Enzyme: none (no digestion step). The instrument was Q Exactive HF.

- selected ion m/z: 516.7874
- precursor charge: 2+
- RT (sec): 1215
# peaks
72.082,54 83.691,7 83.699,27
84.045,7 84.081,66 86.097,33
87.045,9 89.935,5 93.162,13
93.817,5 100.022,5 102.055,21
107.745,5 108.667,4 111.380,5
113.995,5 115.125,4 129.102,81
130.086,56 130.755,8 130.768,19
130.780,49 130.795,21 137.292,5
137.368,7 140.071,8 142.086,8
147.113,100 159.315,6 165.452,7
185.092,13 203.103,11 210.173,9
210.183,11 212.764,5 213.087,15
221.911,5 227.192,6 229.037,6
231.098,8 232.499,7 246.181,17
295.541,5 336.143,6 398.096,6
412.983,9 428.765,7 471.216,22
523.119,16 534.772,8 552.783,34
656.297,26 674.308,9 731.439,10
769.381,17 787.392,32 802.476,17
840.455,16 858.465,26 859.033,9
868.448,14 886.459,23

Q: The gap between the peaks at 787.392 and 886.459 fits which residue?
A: The distance between the peaks is 99.067, which fits the residue mass of valine (V), 99.068.

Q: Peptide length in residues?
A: 9 residues.

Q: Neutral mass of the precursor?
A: The m/z less the proton mass (1.00728), all multiplied by 2, is 1031.560 Da.

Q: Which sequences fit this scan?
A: ETASRELVK (prob. 0.99)

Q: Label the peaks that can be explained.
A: 72.082 = imm(V) | 84.045 = imm(E-H2O) | 84.081 = imm(K-NH3) | 86.097 = imm(L/I) | 102.055 = a1+ | 129.102 = y1-H2O+ | 130.086 = y1-NH3+ | 147.113 = y1+ | 203.103 = a2+ | 213.087 = b2-H2O+ | 231.098 = b2+ | 246.181 = y2+ | 656.297 = b6-H2O+ | 674.308 = b6+ | 731.439 = y6+ | 769.381 = b7-H2O+ | 787.392 = b7+ | 802.476 = y7+ | 858.465 = a8+ | 868.448 = b8-H2O+ | 886.459 = b8+

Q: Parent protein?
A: Nuclear mitotic apparatus protein 1 (NUMA1, Q14980), residues 931 to 939.

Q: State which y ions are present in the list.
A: y1, y2, y6 and y7.

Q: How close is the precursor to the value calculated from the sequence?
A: Computed m/z 516.7878, giving -0.8 ppm error.